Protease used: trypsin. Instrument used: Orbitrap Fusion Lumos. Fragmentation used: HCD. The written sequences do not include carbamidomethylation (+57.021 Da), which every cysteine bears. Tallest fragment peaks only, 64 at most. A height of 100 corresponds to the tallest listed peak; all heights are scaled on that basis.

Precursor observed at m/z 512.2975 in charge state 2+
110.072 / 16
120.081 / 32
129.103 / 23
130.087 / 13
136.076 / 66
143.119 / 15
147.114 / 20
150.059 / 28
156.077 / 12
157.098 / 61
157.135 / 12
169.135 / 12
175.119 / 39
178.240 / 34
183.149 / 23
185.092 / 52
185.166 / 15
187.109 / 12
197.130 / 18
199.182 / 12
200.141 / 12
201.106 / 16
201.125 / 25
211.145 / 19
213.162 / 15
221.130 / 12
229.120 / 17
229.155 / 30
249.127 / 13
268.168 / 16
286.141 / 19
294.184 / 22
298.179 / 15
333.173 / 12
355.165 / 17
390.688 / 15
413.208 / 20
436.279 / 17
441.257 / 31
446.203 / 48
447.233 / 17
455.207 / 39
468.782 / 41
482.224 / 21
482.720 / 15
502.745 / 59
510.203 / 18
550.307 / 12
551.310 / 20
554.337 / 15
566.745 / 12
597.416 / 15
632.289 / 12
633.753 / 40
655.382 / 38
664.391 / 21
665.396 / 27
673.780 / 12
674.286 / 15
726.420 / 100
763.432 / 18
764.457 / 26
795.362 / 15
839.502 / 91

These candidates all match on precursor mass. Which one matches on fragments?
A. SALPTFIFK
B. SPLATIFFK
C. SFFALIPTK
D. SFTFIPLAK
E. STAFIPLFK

Which one? B, SPLATIFFK.

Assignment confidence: almost certain, 99%
Peak annotations: 120.081 is imm. F; 129.103 is y1-H2O; 130.087 is y1-NH3; 147.114 is y1; 157.098 is a2; 185.092 is b2; 294.184 is y2; 298.179 is b3; 441.257 is y3; 468.782 is y8++; 554.337 is y4; 655.382 is y5; 726.420 is y6; 839.502 is y7